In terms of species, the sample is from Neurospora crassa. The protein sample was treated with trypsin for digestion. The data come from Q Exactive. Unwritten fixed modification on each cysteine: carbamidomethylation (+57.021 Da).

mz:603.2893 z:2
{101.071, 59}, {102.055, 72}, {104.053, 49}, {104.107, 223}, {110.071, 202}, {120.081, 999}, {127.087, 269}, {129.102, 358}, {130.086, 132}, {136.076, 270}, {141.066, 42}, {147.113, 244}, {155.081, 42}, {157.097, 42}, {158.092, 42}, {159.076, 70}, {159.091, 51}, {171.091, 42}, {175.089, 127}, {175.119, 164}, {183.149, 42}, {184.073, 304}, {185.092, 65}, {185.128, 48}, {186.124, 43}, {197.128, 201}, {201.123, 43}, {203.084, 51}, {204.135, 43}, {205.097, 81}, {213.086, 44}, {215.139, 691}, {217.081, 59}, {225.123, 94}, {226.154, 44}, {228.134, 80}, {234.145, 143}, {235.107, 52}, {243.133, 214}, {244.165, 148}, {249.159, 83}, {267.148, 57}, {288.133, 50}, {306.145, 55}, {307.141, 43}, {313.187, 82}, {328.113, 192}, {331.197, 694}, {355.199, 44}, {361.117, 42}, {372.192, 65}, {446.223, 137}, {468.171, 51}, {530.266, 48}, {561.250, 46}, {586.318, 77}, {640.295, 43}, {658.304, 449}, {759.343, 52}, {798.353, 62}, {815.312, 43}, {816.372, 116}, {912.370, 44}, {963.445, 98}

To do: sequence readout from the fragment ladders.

For the precursor at m/z 603.2893 in charge state 2+, the neutral mass is 1204.564 Da.

Start at 19.018 (water plus a proton) and follow the y series from the C-terminus:
y1 147.113: +128.095 = K
y2 234.145: +87.032 = S
y3 331.197: +97.052 = P
y4 446.223: +115.026 = D
y5 561.250: +115.027 = D
y6 658.304: +97.054 = P
y7 759.343: +101.039 = T
y8 816.372: +57.029 = G
y9 963.445: +147.073 = F
From the end of the y ladder to the whole peptide (MH+): 242.13 = maybe E + L/I, or K + N; order not shown

So far the sequence reads <242.13>FGTPDDPSK, with masses in place of the unread parts.

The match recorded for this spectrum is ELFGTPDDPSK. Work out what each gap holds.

Gap 242.13 -> EL (242.127)
Total: 1204.561 Da calculated, 1204.564 Da from the precursor.

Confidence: very high
Fragment ions: F immonium = 120.08, y3 = 331.20, a2 = 215.14, y6 = 658.30, y1-H2O = 129.10, y1 = 147.11, b2 = 243.13, int. PDD = 328.11, y2 = 234.15, y4 = 446.22, y1-NH3 = 130.09, y8 = 816.37, y9 = 963.45, b2-H2O = 225.12, y3-H2O = 313.19, int. FG = 205.10, a1 = 102.06, int. GT = 159.08, b3-H2O = 372.19, int. PS = 185.09, y8-H2O = 798.35, int. FGT = 306.15, y7 = 759.34, int. FGT-H2O = 288.13, b5-H2O = 530.27, y5 = 561.25, int. PD = 213.09, y6-H2O = 640.30, int. GT-H2O = 141.07, int. PS-CO = 157.10